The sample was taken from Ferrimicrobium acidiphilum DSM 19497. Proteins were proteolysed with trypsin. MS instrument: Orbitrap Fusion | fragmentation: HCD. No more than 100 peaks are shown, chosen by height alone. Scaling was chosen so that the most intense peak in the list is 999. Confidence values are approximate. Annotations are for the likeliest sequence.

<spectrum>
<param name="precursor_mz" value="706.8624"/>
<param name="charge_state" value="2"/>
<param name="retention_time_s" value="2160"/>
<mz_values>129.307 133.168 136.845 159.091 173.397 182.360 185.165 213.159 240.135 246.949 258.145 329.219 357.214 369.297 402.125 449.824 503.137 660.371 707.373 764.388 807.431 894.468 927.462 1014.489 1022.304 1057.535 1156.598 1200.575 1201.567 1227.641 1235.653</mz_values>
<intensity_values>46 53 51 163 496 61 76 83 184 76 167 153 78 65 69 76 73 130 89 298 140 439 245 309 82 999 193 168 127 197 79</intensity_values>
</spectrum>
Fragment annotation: y8 at 764.388; y9 +Y at 927.462; y10 +S at 1014.489; y11 +W at 1200.575; b2 +VL at 213.159; a2 at 185.165; internal LGS-18 at 240.135; internal LGS at 258.145; imm. W at 159.091
Ranking:
1) VLWSYGTLGSSSR (90%)
Mods: none | Explained intensity: 31% | Backbone bonds with an ion: 4 of 12 | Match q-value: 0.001 | From protein: Oxygen sensor protein DosP (dosP, A0A0D8FRP7)